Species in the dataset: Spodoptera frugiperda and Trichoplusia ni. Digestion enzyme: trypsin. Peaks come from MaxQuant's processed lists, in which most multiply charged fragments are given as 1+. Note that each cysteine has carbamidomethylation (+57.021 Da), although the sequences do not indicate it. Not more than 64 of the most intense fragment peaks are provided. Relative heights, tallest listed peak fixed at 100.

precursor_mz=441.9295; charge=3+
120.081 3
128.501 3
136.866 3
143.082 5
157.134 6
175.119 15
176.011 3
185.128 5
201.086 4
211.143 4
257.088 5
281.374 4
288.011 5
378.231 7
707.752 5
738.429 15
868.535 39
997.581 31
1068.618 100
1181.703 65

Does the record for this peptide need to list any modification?
No, none.

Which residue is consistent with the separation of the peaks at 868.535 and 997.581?
A gap of 129.046 fits glutamate (E), residue mass 129.043.

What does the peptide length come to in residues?
Its length is 12 residues.

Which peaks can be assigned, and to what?
143.082 = b2 | 157.134 = AL-CO internal | 175.119 = y1 | 185.128 = AL internal | 201.086 = AE internal | 211.143 = IP internal | 378.231 = y6++ | 738.429 = y6-NH3 | 868.535 = y7 | 997.581 = y8 | 1068.618 = y9 | 1181.703 = y10

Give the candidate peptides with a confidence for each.
AALAEIPVRLDR, confident, 99%

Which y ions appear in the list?
y1, y6, y7, y8, y9 and y10.

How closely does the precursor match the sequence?
Calculation gives m/z 441.9296, hence an error of -0.3 ppm.

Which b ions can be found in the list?
b2.